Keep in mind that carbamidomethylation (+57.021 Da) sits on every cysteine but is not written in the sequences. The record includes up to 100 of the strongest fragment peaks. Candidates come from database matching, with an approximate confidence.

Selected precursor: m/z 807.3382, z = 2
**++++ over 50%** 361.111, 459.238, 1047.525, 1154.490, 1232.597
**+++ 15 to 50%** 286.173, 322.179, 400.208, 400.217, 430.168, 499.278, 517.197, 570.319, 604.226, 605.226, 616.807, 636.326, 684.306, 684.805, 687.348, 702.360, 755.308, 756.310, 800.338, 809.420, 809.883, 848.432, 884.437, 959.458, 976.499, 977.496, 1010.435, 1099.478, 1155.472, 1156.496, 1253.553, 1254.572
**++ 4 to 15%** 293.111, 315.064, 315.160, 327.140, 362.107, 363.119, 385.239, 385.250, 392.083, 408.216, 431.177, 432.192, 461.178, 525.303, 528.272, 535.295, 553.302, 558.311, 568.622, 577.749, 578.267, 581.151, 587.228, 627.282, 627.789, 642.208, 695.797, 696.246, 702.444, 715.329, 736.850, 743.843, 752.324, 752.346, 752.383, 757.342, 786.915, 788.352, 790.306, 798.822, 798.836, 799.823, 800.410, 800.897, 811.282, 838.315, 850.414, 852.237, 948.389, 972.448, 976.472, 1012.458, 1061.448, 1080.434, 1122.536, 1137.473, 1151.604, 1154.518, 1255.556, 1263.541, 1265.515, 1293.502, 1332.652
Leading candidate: DMNVGSCYEVHFR (very high)
Mods: only the fixed ones | Calculated mass: 1612.6762 Da | Precursor error: -8.9 ppm | Intensity explained: 29% | Bonds covered: 10 of 12 | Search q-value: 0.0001 | Precursor neutral mass: 1612.662 Da | Residues whose order the peaks leave open: D1-M2, F12-R13
Peaks accounted for: 322.179 = y2, 361.111 = b3, 459.238 = y3, 517.197 = b5, 558.311 = y4, 577.749 = y9++, 604.226 = b6, 627.282 = y10++, 627.789 = y10++ 13C, 684.306 = y11++, 684.805 = y11++ 13C, 687.348 = y5, 798.836 = p-NH3++, 850.414 = y6, 1010.435 = y7, 1080.434 = y8-NH3, 1137.473 = y9-NH3, 1154.490 = y9, 1253.553 = y10

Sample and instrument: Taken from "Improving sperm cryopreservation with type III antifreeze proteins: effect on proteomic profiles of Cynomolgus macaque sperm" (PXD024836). The study asks how antifreeze protein III (AFP III) protects cynomolgus macaque sperm during cryopreservation. Sperm proteomes of three groups were compared: fresh sperm, sperm frozen-thawed without AFP III, and sperm frozen-thawed with 0.1 µg/ml AFP III. Sample conditions: organism: Macaca fascicularis; material: sperm. enzyme=trypsin. Measured on timsTOF Pro.